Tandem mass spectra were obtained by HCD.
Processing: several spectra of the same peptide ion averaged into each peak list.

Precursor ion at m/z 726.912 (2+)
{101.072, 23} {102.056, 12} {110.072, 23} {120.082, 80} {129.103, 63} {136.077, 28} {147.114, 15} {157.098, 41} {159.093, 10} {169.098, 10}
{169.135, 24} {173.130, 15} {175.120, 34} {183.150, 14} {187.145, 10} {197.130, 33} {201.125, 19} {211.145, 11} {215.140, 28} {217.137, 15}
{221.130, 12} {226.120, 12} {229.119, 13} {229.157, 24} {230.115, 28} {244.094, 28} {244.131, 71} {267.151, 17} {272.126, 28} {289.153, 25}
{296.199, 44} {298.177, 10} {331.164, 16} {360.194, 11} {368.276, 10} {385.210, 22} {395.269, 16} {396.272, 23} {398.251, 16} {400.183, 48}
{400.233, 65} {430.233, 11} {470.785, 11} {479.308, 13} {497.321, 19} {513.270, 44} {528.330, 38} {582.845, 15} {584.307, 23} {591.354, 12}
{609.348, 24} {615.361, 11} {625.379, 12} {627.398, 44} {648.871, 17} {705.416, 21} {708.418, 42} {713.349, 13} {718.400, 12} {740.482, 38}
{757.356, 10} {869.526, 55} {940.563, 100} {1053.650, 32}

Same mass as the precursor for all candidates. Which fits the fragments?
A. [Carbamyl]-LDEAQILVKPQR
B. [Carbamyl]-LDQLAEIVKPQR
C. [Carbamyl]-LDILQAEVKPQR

(B)
Count the b and y ions that match: 10 for A, 17 for B and 9 for C.

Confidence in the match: confident, 99%
Explained peaks: y(1)+ at 175.12 | y(3)+ at 400.23 | y(4)+ at 528.33 | y(5)+ at 627.40 | y(6)+ at 740.48 | y(7)+ at 869.53 | y(8)+ at 940.56 | y(8)++ at 470.79 | y(9)+ at 1053.65 | y(10)++ at 591.35 | y(11)++ at 648.87 | b(1)+ at 157.10 | b(2)+ at 272.13 | b(3)+ at 400.18 | b(4)+ at 513.27 | b(5)+ at 584.31 | b(6)+ at 713.35 | y(10)-NH3++ at 582.85 | a(1)+ at 129.10 | a(2)+ at 244.13 | precursor-NH3++ at 718.40 | int(PQ) at 226.12 | int(DQ) at 244.09 | imm(Q) at 101.07 | imm(E) at 102.06